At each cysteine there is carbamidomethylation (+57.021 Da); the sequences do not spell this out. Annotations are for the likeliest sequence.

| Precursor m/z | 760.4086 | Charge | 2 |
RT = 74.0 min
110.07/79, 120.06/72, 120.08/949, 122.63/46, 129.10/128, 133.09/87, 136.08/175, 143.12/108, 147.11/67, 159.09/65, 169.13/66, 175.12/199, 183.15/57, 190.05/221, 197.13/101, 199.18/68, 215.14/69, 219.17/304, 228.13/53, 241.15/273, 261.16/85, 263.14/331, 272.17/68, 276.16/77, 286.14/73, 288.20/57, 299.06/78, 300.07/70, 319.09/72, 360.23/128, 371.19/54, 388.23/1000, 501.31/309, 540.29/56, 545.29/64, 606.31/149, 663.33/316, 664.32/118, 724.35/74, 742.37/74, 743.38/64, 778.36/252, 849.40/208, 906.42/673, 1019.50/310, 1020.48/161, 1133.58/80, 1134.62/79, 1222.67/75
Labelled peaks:
| m/z | ion |
|---|---|
| 175.12 | y1 +R |
| 276.16 | y2 +T |
| 606.31 | y5 +GCI |
| 663.33 | y6 +G |
| 778.36 | y7 +D |
| 849.40 | y8 +A |
| 906.42 | y9 +G |
| 1019.50 | y10 +L |
| 241.15 | b2 +[+27.9949]-VL |
| 388.23 | b3 +F |
| 501.31 | b4 +L |
| 360.23 | a3 |
| 261.16 | int. LF |
| 120.08 | immonium F |
Proposed peptide: [+27.9949]-VLFLLGADGGCITR
Posterior probability: 90%
Modifications: formylation on the N-terminus
Elemental formula: C67H110N18O20S
Bonds covered: 10 of 13
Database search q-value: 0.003
From protein: NADH-ubiquinone oxidoreductase 75 kDa subunit, mitochondrial (NDUFS1, P28331)
Residues: 544-557
Taxon: Homo sapiens
Precursor neutral mass: 1518.803 Da

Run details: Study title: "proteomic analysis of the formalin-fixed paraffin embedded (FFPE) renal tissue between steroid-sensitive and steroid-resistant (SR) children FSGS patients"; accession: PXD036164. Biological source: Homo sapiens. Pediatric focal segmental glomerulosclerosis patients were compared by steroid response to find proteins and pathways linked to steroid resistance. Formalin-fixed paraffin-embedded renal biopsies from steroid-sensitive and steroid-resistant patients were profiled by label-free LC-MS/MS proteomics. Sample details: material: kidney biopsy, formalin-fixed paraffin-embedded; clinical group: focal segmental glomerulosclerosis (children). The protein sample was treated with trypsin for digestion. The mass spectrometer used was Q Exactive HF, with HCD as the fragmentation method.